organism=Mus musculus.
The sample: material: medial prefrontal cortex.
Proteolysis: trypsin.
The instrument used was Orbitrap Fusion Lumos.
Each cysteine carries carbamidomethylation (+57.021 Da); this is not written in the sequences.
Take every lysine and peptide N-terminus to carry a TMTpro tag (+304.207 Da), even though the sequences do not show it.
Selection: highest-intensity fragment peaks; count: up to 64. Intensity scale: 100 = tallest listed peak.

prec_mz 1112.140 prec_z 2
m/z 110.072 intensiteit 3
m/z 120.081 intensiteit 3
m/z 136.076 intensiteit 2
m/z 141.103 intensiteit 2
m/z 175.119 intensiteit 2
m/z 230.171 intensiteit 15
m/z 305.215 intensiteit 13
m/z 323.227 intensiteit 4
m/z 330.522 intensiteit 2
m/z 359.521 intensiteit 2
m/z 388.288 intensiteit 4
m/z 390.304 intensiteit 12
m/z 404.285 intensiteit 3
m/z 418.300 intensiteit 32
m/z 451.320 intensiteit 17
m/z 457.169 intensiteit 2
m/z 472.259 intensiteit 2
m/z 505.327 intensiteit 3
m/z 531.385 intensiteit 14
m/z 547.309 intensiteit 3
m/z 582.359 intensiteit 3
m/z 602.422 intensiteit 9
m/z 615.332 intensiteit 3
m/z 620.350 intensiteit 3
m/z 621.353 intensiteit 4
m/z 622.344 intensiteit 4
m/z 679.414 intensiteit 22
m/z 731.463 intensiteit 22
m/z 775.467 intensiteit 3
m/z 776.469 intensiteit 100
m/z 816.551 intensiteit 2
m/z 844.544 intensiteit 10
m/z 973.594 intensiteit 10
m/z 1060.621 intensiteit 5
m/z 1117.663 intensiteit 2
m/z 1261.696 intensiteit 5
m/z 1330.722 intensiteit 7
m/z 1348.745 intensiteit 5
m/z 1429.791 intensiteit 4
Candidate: IIAELESGGSSVPPMK [very strong]
Molecular formula: C86[13C]14H169N19[15N]4O30S; Share of listed intensity explained: 81%; Protein match: SRC kinase signaling inhibitor 1 (Srcin1, Q9QWI6); Observed mass: 2222.265 Da; Order taken from the database: G8-S10
Fragment annotation:
cleaved tag	305.215
a(1)	390.304
b(1)	418.300
y(1)	451.320
b(2)	531.385
y(2)	582.359
b(3)	602.422
y(3)	679.414
b(4)	731.463
y(4)	776.469
a(5)	816.551
b(5)	844.544
b(6)	973.594
b(7)	1060.621
b(10)	1261.696
b(11)-18	1330.722
b(11)	1348.745
b(12)-18	1429.791